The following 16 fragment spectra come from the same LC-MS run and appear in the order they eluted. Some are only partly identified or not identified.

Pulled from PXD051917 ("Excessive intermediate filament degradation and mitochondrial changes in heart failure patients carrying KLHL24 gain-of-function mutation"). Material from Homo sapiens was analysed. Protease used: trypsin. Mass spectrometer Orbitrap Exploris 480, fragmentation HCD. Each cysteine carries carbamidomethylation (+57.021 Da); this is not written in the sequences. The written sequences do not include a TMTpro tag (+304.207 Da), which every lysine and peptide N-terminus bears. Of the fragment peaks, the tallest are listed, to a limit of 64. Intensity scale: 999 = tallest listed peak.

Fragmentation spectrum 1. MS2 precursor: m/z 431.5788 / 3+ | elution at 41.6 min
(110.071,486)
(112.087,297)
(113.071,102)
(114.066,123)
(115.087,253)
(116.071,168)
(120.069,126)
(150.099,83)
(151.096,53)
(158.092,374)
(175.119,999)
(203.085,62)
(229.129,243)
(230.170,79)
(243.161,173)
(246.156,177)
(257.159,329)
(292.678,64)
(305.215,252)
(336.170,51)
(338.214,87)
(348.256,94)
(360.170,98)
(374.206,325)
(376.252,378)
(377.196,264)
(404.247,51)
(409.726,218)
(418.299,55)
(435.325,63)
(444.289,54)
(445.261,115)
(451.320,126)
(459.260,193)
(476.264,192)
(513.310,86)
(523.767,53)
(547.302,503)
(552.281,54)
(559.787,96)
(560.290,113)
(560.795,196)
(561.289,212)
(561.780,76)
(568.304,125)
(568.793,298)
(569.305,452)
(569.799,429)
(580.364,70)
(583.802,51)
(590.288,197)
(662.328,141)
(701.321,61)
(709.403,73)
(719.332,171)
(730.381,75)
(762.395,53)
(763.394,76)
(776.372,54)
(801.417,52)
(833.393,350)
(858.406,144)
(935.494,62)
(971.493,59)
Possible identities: {"LRESEQAR": "75%", "something else": "25%"}
Fragment assignments: {"175.12": "y1", "246.16": "y2", "590.29": "y5", "719.33": "y6", "360.17": "y6++", "418.30": "b1", "158.09": "y1-NH3", "229.13": "y2-NH3", "701.32": "y6-H2O", "858.41": "y7-NH3", "112.09": "Imm-R-NH3", "305.22": "whole tag"}
Likely co-fragmented peptide: RGNDAVMAR [z=3] - y3 377.20, y4 476.26, y5 547.30, y6 662.33, y7 776.37, y8 833.39

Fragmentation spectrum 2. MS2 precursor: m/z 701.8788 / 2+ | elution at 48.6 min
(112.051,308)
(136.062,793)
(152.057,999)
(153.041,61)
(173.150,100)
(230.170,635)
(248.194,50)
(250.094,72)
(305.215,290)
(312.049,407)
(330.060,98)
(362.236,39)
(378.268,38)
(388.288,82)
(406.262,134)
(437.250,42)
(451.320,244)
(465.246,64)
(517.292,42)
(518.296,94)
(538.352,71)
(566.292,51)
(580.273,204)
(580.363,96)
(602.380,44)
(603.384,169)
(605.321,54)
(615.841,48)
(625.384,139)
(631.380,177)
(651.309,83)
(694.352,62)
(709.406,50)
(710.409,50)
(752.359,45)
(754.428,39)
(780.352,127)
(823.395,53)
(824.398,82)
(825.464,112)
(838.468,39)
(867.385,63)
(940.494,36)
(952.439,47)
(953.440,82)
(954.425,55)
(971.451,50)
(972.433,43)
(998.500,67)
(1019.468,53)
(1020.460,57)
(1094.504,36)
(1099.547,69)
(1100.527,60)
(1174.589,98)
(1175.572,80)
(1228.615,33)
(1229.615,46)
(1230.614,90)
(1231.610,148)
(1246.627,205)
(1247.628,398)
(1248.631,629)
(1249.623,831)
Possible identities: {"CDGSVEK": "30%", "something else": "70%"}
Fragment assignments: {"451.32": "y1", "580.36": "y2", "465.25": "b1", "580.27": "b2", "823.40": "b5", "952.44": "b6", "437.25": "a1", "305.22": "whole tag"}

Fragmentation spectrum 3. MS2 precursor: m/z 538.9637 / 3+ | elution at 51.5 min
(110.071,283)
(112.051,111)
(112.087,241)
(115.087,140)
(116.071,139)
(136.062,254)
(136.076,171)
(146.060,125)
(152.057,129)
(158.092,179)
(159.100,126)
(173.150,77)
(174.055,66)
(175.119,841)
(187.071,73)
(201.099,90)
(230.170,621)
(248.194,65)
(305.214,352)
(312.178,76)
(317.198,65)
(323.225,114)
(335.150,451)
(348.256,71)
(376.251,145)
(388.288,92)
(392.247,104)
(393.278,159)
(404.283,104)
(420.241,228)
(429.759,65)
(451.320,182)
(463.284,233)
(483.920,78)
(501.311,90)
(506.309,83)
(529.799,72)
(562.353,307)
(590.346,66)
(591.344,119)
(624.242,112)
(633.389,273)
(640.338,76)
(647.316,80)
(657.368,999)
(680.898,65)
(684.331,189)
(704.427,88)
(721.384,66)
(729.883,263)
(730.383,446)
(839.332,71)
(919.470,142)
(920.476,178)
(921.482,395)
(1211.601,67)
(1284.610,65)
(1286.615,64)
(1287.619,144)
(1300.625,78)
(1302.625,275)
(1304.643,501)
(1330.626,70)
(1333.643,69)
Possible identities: {"VEGEKECR": "45%", "something else": "55%"}
Fragment assignments: {"175.12": "y1", "335.15": "y2", "1211.60": "y7", "404.28": "b1", "590.35": "b3", "158.09": "y1-NH3", "562.35": "a3", "112.09": "Imm-R-NH3", "305.21": "whole tag"}

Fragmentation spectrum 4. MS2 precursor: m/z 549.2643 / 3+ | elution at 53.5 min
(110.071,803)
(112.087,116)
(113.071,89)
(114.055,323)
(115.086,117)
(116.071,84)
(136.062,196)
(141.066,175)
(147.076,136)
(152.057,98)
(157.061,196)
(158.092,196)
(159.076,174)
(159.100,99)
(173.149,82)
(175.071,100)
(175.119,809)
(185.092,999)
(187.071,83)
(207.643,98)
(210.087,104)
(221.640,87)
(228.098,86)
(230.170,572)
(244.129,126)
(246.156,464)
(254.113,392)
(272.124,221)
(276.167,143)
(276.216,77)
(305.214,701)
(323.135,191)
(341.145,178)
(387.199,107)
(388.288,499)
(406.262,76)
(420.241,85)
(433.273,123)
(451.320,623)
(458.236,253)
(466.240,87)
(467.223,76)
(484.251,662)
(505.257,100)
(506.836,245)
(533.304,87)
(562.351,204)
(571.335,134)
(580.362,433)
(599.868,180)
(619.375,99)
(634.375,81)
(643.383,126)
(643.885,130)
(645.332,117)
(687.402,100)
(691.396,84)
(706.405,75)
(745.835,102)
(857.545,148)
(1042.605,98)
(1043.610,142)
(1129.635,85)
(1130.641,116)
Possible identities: {"RGMETCAMETR": "30%", "something else": "70%"}
Fragment assignments: {"175.12": "y1", "276.17": "y2", "158.09": "y1-NH3", "387.20": "y3-H2O", "112.09": "Imm-R-NH3", "305.21": "whole tag"}

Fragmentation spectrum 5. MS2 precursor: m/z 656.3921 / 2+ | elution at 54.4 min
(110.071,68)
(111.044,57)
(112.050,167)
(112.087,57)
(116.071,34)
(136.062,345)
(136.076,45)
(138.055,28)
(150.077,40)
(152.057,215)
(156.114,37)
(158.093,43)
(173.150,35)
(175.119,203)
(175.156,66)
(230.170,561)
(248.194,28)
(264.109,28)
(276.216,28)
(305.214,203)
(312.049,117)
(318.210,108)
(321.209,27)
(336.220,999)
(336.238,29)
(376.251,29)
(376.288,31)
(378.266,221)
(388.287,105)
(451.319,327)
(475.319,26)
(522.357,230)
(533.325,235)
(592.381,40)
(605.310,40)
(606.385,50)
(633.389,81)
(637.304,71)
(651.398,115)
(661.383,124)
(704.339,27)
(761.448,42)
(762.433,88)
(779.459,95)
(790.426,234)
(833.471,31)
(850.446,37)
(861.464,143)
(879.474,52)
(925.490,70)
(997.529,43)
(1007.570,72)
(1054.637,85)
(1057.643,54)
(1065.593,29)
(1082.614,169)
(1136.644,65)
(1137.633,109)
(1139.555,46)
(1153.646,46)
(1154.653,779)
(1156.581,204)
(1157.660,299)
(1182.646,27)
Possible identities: {"AGLDEAK": "30%", "something else": "70%"}
Fragment assignments: {"451.32": "y1", "522.36": "y2", "651.40": "y3", "376.25": "b1", "661.38": "b4", "790.43": "b5", "861.46": "b6", "633.39": "y3-H2O", "762.43": "a5", "833.47": "a6", "305.21": "whole tag"}

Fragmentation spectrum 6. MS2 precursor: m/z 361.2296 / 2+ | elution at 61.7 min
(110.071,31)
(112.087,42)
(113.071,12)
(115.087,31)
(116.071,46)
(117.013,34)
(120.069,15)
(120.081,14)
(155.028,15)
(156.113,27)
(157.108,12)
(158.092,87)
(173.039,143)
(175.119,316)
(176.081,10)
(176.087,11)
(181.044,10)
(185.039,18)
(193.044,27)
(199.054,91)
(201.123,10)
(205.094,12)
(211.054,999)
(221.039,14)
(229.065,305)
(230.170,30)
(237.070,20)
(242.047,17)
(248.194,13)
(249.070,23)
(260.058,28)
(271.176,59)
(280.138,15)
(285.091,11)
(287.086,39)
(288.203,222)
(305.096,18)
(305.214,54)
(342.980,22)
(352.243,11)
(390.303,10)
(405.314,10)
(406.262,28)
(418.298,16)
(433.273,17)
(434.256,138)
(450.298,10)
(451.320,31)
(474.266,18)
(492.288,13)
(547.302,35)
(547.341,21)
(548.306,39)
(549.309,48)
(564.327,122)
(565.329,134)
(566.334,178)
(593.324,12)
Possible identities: unidentified

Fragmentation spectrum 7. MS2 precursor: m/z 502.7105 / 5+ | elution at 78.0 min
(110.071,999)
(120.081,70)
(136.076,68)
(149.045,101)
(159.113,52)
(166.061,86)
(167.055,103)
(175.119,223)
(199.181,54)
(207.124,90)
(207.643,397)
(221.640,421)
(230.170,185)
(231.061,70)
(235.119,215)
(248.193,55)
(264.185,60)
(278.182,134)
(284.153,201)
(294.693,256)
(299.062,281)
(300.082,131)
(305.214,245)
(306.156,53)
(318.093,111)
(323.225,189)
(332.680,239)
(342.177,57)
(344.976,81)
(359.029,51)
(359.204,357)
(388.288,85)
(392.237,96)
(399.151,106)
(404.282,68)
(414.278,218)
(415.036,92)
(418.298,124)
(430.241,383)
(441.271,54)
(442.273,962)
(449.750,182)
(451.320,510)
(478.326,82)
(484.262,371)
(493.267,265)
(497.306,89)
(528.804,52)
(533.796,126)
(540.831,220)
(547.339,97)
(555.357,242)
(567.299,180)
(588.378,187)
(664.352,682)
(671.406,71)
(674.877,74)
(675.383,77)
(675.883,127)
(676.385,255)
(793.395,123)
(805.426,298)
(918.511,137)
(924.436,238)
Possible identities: none found
Part of the spectrum fits: HLLDDSVMEPHAPSR [z=4] - y1 175.12, y3 359.20, y4 430.24, b2 555.36, y5 567.30, y6 664.35, y7 793.40, y8 924.44

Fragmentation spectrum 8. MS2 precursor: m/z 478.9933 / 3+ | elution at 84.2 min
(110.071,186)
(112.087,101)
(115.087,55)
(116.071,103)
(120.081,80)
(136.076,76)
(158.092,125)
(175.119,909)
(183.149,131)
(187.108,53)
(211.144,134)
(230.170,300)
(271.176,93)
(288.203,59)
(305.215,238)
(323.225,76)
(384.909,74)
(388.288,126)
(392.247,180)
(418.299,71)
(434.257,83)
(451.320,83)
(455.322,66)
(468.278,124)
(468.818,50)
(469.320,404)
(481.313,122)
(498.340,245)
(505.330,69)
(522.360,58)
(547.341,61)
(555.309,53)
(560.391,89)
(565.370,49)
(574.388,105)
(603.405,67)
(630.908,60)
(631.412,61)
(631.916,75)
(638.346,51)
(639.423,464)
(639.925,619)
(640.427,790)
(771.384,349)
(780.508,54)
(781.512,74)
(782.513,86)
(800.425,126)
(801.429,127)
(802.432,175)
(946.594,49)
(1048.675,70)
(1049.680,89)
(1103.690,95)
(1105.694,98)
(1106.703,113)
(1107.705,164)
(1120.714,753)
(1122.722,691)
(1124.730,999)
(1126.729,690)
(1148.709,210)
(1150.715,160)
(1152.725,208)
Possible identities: {"LKSLPLR": "35%", "something else": "65%"}
Fragment assignments: {"175.12": "y1", "288.20": "y2", "498.34": "y4", "418.30": "b1", "469.32": "b3++", "574.39": "b5++", "158.09": "y1-NH3", "271.18": "y2-NH3", "481.31": "y4-NH3", "112.09": "Imm-R-NH3", "305.22": "whole tag"}

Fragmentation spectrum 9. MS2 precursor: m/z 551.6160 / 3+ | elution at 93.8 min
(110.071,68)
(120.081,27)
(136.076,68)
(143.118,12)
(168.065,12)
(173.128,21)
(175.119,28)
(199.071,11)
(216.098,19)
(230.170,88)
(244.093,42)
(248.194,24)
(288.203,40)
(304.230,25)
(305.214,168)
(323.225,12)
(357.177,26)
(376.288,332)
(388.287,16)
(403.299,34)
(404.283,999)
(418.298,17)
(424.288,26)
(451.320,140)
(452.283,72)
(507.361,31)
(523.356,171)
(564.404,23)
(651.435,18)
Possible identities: not identified

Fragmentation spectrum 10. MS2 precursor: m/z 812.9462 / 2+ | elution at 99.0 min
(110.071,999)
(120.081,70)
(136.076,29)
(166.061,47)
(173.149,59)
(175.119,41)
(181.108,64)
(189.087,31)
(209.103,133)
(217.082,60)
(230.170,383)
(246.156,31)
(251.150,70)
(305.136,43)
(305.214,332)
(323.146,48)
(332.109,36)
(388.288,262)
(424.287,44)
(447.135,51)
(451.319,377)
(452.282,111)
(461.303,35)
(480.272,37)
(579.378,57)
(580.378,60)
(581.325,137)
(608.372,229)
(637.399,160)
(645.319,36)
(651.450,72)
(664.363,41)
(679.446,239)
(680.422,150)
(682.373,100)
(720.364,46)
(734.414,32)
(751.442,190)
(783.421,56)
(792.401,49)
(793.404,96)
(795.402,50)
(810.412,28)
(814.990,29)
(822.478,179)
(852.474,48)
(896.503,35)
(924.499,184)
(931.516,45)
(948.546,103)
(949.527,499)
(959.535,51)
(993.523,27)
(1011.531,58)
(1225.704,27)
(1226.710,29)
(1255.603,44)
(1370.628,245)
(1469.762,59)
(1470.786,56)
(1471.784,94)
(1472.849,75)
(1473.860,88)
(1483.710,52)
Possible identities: none found

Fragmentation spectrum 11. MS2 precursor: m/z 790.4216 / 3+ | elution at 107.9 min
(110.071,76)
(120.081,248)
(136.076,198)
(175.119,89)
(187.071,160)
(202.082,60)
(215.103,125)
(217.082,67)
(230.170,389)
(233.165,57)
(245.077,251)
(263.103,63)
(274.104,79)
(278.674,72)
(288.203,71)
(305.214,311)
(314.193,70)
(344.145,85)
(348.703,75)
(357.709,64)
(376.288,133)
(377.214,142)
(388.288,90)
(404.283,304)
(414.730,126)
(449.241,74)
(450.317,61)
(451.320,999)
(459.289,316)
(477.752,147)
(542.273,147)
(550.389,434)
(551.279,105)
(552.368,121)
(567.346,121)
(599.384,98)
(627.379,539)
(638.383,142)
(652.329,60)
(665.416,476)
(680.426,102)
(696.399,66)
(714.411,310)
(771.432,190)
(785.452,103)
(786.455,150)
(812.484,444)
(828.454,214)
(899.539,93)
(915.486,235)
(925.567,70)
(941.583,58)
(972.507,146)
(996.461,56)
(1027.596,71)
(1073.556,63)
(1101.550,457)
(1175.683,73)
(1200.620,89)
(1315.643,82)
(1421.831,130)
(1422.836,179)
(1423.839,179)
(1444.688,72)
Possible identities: no peptide assigned

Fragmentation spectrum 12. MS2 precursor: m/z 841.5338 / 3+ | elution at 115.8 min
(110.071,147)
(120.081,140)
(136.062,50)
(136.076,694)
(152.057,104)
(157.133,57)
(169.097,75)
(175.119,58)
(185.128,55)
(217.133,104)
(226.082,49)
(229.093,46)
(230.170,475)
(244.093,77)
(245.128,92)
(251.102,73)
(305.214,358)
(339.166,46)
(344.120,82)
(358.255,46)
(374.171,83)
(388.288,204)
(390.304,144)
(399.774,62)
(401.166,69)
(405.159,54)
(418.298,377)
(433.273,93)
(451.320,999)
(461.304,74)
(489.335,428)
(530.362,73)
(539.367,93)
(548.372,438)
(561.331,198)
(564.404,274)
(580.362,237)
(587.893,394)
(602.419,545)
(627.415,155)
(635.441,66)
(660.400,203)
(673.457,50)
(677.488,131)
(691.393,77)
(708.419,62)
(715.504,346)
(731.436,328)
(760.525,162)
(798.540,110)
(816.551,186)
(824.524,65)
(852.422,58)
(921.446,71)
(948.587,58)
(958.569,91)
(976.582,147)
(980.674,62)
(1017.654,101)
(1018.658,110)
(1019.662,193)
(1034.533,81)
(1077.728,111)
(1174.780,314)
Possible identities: {"IALALNKVDGANVALK": "80%", "something else": "20%"}
Fragment assignments: {"451.32": "y1", "564.40": "y2", "635.44": "y3", "418.30": "b1", "489.34": "b2", "602.42": "b3", "673.46": "b4", "390.30": "a1", "244.09": "int DGA", "305.21": "whole tag"}

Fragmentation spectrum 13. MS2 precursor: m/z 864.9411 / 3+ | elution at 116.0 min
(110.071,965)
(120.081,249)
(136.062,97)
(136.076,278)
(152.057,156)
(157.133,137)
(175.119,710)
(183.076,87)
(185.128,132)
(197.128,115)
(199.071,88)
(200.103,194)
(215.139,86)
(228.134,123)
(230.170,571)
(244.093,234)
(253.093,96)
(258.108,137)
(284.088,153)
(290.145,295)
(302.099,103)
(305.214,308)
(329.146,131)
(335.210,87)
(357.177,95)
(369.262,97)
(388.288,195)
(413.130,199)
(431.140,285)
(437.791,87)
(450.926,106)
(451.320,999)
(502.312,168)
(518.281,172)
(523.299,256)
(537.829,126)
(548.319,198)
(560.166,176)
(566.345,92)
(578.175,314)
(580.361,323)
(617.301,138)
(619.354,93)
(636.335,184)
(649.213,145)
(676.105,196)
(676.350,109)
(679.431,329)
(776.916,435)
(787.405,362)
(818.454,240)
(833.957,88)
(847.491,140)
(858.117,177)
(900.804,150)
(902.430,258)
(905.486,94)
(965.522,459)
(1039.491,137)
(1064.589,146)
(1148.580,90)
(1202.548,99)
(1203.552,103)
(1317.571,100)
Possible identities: no confident match

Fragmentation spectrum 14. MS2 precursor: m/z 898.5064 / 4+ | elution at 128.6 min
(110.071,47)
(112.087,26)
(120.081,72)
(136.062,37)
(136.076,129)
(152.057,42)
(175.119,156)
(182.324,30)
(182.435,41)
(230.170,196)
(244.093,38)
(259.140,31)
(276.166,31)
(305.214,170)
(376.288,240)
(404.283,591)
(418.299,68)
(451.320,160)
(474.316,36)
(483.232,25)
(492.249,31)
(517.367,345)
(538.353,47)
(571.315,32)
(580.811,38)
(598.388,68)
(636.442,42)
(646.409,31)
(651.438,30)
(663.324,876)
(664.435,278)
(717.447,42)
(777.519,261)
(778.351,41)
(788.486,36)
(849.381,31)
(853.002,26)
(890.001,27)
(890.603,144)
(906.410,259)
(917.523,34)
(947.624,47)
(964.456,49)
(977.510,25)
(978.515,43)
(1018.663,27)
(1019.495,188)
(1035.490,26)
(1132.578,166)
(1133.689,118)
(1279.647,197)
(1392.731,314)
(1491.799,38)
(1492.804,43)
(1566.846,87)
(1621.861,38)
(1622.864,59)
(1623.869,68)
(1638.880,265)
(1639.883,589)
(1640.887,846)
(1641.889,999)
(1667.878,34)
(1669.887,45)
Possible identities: unknown

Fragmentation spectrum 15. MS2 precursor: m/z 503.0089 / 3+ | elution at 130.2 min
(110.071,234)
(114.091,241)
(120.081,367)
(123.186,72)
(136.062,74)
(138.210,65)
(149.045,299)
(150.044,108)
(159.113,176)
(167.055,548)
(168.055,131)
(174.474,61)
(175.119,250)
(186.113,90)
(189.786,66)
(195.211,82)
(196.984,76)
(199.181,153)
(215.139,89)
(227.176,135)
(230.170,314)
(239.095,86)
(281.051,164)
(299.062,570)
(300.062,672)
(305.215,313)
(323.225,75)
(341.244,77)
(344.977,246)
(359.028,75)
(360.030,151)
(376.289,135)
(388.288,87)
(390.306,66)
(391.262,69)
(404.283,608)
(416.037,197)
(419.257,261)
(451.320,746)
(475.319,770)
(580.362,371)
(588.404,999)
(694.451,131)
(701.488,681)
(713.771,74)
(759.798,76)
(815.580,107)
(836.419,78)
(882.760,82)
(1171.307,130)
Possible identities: unassigned

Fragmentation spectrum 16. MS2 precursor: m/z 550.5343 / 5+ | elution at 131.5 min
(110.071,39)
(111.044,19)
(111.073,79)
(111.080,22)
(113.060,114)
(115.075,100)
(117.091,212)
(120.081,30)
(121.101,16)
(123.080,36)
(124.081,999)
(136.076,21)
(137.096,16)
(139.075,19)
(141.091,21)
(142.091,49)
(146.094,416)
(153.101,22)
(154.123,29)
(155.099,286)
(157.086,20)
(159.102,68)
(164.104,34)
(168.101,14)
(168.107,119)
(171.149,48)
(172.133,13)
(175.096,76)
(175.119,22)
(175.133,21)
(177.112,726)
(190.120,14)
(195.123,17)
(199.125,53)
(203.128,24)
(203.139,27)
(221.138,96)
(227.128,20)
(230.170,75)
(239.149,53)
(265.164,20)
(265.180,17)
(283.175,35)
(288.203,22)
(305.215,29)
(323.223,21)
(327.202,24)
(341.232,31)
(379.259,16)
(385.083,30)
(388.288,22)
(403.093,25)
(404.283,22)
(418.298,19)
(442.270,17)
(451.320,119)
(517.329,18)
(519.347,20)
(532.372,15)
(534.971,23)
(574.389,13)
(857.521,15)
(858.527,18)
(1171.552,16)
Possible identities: not identified